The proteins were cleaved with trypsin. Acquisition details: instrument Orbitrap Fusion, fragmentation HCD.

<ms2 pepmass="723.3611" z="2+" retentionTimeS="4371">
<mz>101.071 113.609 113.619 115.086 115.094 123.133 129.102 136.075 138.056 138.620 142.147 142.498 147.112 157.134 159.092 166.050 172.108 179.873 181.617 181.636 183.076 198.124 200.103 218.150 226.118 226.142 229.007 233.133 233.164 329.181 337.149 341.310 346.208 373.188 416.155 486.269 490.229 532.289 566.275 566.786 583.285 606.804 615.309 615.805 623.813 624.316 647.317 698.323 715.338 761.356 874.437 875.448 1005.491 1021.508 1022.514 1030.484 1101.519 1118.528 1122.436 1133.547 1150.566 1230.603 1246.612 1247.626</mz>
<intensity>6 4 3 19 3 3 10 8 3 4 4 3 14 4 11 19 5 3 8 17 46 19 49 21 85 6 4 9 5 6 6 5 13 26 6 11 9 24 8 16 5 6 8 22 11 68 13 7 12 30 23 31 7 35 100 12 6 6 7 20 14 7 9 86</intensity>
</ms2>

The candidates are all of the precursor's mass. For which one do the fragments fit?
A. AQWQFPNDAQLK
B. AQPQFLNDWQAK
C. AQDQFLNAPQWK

The peptide is AQPQFLNDWQAK (B). How many b and y ions match? 4 for A, 11 for B and 4 for C.

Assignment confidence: 99%
Assignments:
101.071: immonium Q
129.102: y1-H2O
147.112: y1
159.092: immonium W
172.108: a2
183.076: b2-NH3
200.103: b2
218.150: y2
329.181: y3-NH3
346.208: y3
373.188: internal-PQF
416.155: internal-NDW
486.269: internal-PQFL
490.229: internal-FLND
532.289: y4
623.813: y10^2+
647.317: y5
715.338: internal-PQFLND
761.356: y6
874.437: y7
1021.508: y8
1246.612: y10